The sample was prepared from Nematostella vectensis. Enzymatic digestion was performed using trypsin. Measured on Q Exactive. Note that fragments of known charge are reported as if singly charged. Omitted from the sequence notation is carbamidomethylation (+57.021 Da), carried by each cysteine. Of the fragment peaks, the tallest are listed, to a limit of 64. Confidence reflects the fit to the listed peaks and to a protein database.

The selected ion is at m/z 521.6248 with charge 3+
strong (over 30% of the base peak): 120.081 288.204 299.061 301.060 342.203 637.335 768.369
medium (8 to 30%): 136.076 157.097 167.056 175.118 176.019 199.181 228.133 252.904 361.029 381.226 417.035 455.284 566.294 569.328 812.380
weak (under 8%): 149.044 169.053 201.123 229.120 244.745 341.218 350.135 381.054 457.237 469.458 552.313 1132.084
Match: ILDLINLMAYDLR
Assignment confidence: 99%
Modifications: none
Theoretical neutral mass: 1561.8538 Da
Matched intensity: 51%
Bond coverage: 7 of 12
Residues the ladder does not order: I1-D3, I5-L7, Y10-D11
Assigned peaks: [(136.076, "Imm-Y"), (175.118, "y1"), (199.181, "a2"), (201.123, "int LD-CO"), (228.133, "int IN"), (229.120, "int LD"), (288.204, "y2"), (341.218, "int LIN"), (342.203, "b3"), (350.135, "int AYD"), (455.284, "b4"), (566.294, "y4"), (637.335, "y5"), (768.369, "y6")]